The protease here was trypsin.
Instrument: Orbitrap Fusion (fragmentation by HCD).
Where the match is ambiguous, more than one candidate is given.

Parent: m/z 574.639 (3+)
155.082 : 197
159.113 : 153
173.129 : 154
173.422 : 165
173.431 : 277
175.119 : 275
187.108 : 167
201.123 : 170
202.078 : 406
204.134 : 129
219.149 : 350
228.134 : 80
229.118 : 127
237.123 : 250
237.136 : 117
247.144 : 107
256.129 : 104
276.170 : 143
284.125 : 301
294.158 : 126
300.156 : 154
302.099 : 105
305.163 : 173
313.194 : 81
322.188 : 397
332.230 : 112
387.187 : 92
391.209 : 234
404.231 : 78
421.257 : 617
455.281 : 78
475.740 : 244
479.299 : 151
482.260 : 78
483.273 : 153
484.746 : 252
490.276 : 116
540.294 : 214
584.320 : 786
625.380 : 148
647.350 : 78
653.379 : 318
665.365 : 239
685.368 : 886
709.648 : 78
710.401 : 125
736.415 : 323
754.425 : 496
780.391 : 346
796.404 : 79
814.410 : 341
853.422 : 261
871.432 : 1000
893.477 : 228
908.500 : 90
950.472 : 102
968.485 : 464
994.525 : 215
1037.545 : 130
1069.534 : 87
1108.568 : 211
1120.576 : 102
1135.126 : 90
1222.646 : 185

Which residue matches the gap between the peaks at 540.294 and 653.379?
A gap of 113.085 fits leucine or isoleucine (L/I), residue mass 113.084.

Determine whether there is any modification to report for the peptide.
Nope.

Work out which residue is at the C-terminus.
R, arginine.

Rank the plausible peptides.
FVVHGLTPGETYVFR, 99%

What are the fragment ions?
175.119: y1 +R, 322.188: y2 +F, 421.257: y3 +V, 584.320: y4 +Y, 685.368: y5 +T, 814.410: y6 +E, 871.432: y7 +G, 968.485: y8 +P, 484.746: y8²⁺, 1069.534: y9 +T, 247.144: b2 +FV, 483.273: b4 +VH, 540.294: b5 +G, 653.379: b6 +L, 754.425: b7 +T, 908.500: b9 +PG, 1037.545: b10 +E, 305.163: y2-NH3, 404.231: y3-NH3, 796.404: y6-H2O, 853.422: y7-H2O, 950.472: y8-H2O, 475.740: y8-H2O²⁺, 736.415: b7-H2O, 1120.576: b11-H2O, 219.149: a2, 455.281: a4, 625.380: a6, 155.082: internal-PG, 237.136: internal-VH, 256.129: internal-TPG, 284.125: internal-PGE, 294.158: internal-VHG
Probably mixed in: LSVEALNTLDGEFKGK [z=3] - 201.123: b2, 204.134: y2, 332.230: y3, 479.299: y4, 665.365: y6, 780.391: y7, 893.477: y8, 994.525: y9, 1108.568: y10